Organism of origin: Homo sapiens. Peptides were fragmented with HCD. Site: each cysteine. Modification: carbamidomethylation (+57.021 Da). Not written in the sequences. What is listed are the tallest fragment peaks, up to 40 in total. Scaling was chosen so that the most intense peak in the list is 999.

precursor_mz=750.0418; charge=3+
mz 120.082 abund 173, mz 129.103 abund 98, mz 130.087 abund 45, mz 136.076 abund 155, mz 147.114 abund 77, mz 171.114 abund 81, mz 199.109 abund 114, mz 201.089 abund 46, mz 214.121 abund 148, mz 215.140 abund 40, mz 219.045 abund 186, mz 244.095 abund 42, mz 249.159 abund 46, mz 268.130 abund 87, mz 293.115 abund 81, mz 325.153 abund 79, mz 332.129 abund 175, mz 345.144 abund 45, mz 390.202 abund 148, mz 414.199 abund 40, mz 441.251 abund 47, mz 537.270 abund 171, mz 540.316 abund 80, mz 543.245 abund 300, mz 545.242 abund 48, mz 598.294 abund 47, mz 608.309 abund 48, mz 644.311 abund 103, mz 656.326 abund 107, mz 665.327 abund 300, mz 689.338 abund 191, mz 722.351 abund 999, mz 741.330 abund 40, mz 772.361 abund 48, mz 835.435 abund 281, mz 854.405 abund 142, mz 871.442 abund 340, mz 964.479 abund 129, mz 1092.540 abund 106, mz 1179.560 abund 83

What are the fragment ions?
147.114 y1
390.202 y4
537.270 y5
608.309 y6
665.327 y7
722.351 y8
835.435 y9
964.479 y10
1092.540 y12
1179.560 y13
689.338 y15^2
545.242 b5
644.311 b6
871.442 b8
129.103 y1-H2O
130.087 y1-NH3
741.330 b7-NH3
854.405 b8-NH3
171.114 GI internal
199.109 PT internal
201.089 AE internal
214.121 VN internal
244.095 GGE internal
345.144 SGAE internal
414.199 PTSGA internal
543.245 PTSGAE internal
120.082 F immonium

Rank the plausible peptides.
CGIVN[Deamidated]VNIPTSGAEIGGAFGGEK
Confidence: near certain, 99%

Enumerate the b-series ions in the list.
b5, b6 and b8.

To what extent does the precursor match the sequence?
The error is +8.6 ppm, given a calculated m/z of 750.0353.

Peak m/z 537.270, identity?
The peak at m/z 537.270 comes from y5, that is, the last 5 residues (FGGEK), charge 1+.

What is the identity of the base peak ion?
The ion y8 accounts for m/z 722.351: the last 8 residues (GGAFGGEK), charge 1+.